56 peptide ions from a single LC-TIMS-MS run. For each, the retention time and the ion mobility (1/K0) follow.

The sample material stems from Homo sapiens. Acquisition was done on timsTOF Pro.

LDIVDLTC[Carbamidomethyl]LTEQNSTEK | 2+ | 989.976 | 79.8 min | 1.182
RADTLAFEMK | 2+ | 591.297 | 39.2 min | 0.936
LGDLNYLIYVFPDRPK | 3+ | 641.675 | 87.9 min | 0.912
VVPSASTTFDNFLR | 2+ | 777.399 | 70.8 min | 1.038
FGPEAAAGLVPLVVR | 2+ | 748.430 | 83.9 min | 1.021
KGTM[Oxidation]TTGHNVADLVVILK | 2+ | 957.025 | 55.2 min | 1.200
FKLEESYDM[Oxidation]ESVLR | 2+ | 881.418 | 53.5 min | 1.105
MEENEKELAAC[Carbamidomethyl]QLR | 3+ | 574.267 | 35.3 min | 0.850
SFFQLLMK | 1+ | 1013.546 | 80.7 min | 1.276
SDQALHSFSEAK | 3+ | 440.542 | 26.0 min | 0.779
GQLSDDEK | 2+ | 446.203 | 3.2 min | 0.801
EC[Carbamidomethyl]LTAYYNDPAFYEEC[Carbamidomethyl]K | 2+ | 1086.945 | 64.5 min | 1.210
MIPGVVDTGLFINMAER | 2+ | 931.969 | 92.5 min | 1.119
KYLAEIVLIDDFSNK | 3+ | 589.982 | 77.9 min | 0.837
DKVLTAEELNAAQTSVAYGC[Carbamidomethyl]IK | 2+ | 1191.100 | 62.7 min | 1.316
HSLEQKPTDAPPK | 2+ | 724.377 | 16.9 min | 0.995
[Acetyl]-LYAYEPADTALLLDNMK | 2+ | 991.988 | 99.2 min | 1.156
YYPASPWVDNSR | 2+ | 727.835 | 50.5 min | 1.000
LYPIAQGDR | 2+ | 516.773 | 34.4 min | 0.855
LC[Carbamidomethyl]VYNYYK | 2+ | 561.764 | 43.9 min | 0.907
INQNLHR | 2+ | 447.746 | 3.9 min | 0.803
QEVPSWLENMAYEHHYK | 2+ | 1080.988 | 60.1 min | 1.234
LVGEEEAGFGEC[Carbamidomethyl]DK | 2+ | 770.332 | 41.2 min | 1.029
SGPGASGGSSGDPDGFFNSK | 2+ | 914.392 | 44.3 min | 1.074
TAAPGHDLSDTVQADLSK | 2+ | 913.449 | 47.2 min | 1.114
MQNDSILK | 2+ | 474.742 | 28.5 min | 0.839
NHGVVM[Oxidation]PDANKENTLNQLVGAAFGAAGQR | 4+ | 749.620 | 71.5 min | 1.028
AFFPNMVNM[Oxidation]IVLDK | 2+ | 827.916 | 87.6 min | 1.071
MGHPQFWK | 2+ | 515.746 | 33.6 min | 0.860
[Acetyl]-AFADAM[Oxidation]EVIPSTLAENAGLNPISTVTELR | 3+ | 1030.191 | 89.9 min | 1.051
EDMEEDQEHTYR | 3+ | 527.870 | 22.7 min | 0.844
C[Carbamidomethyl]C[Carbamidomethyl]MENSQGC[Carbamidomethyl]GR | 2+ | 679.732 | 12.4 min | 0.926
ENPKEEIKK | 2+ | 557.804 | 0.6 min | 0.856
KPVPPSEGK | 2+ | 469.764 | 1.6 min | 0.795
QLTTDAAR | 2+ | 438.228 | 15.1 min | 0.815
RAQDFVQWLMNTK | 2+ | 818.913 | 77.8 min | 1.078
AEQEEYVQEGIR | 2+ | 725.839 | 36.1 min | 0.990
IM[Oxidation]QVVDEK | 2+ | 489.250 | 22.2 min | 0.834
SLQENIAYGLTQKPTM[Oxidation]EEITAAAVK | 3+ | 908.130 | 65.2 min | 1.035
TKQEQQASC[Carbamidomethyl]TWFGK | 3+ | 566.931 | 31.9 min | 0.774
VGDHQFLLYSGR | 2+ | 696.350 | 46.1 min | 1.001
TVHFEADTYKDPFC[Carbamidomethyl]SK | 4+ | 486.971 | 48.0 min | 0.810
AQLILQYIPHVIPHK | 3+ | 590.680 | 69.9 min | 0.870
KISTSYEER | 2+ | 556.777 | 15.4 min | 0.893
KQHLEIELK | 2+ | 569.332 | 26.3 min | 0.949
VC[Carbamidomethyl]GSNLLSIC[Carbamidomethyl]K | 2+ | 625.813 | 49.0 min | 0.939
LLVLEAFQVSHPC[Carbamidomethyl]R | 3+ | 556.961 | 68.2 min | 0.867
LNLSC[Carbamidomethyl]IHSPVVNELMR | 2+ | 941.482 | 70.2 min | 1.207
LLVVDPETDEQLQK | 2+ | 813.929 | 56.8 min | 1.069
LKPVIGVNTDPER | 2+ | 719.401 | 39.4 min | 0.996
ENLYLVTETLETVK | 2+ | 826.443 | 81.4 min | 1.122
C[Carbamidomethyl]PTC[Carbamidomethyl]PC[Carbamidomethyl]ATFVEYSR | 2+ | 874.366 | 49.8 min | 1.113
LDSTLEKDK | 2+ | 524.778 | 16.6 min | 0.878
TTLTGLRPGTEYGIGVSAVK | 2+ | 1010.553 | 57.4 min | 1.216
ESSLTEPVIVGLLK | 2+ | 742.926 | 83.5 min | 1.007
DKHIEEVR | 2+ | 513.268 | 3.9 min | 0.857